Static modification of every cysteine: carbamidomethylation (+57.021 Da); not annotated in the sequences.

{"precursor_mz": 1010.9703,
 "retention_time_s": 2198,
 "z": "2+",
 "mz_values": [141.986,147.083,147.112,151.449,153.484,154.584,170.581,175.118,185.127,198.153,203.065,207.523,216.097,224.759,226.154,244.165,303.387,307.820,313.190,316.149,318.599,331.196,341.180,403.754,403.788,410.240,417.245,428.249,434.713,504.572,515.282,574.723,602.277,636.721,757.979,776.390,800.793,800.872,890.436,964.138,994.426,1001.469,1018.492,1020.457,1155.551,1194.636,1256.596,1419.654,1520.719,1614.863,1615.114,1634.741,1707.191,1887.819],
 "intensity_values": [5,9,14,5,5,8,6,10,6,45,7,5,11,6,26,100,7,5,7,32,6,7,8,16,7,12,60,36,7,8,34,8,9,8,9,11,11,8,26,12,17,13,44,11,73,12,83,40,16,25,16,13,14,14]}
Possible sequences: {"SDIANTYTHQNNFSPSPK": "near certain"}
Mods: none
Molecular formula: C87H129N25O31
Monoisotopic mass: 2019.9286 Da
Precursor mass error: -1.3 ppm
Share of listed intensity explained: 60%
Bonds covered: 15 of 17
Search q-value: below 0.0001
Observed mass: 2019.926 Da
Residues whose order the peaks leave open: S1-D2, N12-F13
Fragment ions: 147.112 (y1) | 185.127 (int IA) | 203.065 (b2) | 216.097 (int NT) | 226.154 (y2-18) | 244.165 (y2) | 316.149 (b3) | 331.196 (y3) | 410.240 (y4-18) | 428.249 (y4) | 515.282 (y5) | 602.277 (b6) | 776.390 (y7) | 890.436 (y8) | 1001.469 (y9-17) | 1018.492 (y9) | 1155.551 (y10) | 1256.596 (y11) | 1419.654 (y12) | 1520.719 (y13) | 1634.741 (y14)

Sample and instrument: The sample was taken from Schistosoma mansoni. Sample conditions: material: esophageal fragment of adult worm; time: adult, 45 days after mouse infection. The proteins had been digested by trypsin. Instrument of acquisition: Q Exactive HF.